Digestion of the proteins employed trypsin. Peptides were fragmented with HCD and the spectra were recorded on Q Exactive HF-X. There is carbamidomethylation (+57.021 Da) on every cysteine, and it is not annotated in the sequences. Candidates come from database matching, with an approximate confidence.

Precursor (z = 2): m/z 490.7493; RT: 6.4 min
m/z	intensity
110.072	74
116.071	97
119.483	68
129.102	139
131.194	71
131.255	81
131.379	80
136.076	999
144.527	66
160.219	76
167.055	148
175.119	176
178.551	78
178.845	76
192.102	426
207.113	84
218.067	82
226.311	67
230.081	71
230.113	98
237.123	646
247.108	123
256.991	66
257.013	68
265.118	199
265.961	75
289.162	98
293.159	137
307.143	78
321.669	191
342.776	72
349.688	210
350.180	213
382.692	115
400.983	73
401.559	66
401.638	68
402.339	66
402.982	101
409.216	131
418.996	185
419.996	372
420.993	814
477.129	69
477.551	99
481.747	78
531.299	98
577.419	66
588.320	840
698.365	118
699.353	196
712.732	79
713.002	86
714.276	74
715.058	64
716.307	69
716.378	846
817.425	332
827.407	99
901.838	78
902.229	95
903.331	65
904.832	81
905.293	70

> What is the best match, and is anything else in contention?
YTQGK[GG]NR (99%)

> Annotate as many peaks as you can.
175.119 y1, 289.162 y2, 531.299 y3, 588.320 y4, 716.378 y5, 817.425 y6, 409.216 y6^2, 265.118 b2, 699.353 y5-17, 350.180 y5-17^2, 247.108 b2-18, 237.123 a2, 481.747 precursor-18^2, 230.113 internal-TQ, 136.076 immonium Y

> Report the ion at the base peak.
The ion at m/z 136.076 is immonium Y, corresponding to the immonium ion of tyrosine.

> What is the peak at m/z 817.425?
m/z 817.425 represents y6, namely the last 6 residues (TQGKNR), charge 1+.

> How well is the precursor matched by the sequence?
The calculated m/z comes out at 490.7490, for an error of +0.5 ppm.

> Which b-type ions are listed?
b2.